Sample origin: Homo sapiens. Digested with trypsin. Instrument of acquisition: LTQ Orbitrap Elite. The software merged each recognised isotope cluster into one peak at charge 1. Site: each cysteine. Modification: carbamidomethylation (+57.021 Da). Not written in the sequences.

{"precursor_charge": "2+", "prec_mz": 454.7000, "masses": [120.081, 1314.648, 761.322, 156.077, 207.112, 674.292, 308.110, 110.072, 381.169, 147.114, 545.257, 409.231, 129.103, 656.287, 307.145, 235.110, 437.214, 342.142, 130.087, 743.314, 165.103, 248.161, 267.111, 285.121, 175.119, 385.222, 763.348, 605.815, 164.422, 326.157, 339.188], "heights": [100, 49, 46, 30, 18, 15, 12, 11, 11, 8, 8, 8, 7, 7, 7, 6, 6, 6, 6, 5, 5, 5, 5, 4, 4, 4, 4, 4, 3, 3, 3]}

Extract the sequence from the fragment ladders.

The precursor at m/z 454.7000, charge 2+, has a neutral mass of 907.385 Da.

y series read C-terminus first; origin at water plus a proton (19.018):
y1 147.114: +128.096 = K
y2 248.161: +101.047 = T
y3 385.222: +137.061 = H
y4 545.257: +160.035 = C(+57.02)
y5 674.292: +129.035 = E
y6 761.322: +87.030 = S
Mass difference, last y ion to MH+: 147.07 = F

The peptide comes out as FSECHTK, calculated mass 907.386 Da.

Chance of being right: 99%
Peak identities: immonium F (120.081) | y6 (761.322) | a2 (207.112) | y5 (674.292) | immonium H (110.072) | y6++ (381.169) | y1 (147.114) | y4 (545.257) | y1-H2O (129.103) | y5-H2O (656.287) | b2 (235.110) | y1-NH3 (130.087) | y6-H2O (743.314) | y2 (248.161) | y3 (385.222)